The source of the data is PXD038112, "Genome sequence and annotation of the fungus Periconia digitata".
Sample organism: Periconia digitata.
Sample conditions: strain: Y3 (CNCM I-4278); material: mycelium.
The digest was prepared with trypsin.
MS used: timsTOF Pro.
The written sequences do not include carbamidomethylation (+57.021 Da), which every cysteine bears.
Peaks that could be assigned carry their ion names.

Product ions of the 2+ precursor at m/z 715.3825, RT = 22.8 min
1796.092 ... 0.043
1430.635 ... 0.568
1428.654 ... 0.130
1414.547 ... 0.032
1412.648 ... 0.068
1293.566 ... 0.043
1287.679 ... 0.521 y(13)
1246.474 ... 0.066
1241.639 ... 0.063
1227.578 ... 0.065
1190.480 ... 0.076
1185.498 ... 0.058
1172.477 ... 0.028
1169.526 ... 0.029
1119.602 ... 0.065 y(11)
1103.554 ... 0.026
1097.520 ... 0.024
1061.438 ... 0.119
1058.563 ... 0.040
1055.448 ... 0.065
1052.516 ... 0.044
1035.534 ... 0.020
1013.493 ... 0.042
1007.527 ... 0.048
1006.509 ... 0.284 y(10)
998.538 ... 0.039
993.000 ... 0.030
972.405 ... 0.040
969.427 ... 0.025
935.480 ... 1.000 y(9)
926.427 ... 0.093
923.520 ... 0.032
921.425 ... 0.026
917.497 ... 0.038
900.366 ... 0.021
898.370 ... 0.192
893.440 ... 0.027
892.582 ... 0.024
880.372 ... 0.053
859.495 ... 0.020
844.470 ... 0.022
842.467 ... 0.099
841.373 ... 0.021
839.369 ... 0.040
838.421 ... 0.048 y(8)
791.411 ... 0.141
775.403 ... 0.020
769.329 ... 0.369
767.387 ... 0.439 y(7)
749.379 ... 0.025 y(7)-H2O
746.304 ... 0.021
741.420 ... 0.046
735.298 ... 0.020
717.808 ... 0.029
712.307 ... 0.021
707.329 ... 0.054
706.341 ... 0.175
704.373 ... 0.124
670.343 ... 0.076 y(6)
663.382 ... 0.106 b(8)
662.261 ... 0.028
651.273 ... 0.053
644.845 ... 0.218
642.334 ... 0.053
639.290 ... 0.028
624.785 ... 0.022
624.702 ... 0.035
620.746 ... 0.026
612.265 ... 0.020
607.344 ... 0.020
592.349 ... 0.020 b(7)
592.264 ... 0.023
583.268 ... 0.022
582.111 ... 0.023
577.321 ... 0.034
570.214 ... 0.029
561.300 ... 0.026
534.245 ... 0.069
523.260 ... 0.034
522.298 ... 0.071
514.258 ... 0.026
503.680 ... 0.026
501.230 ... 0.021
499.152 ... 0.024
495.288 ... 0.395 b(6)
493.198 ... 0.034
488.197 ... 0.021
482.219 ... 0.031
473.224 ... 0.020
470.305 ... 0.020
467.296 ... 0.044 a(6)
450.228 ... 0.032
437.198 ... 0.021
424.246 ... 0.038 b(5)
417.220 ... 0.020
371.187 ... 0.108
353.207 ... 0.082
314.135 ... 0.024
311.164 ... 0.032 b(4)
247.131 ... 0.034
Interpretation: AAPALAPAPPPVDDK [0.99]
Mods: none; Monoisotopic mass: 1428.7613 Da; Error: -7.6 ppm; Intensity explained: 38%; Organism: Periconia digitata; Measured neutral mass: 1428.750 Da; Residues the ladder does not order: P3-A4, P10-K15
Apparently also in the isolation window: AGLEYEGEFDSSK [z=2] - y(5) at 583.27, y(6) at 712.31, y(7) at 769.33, y(8) at 898.37, y(9) at 1061.44, y(10) at 1190.48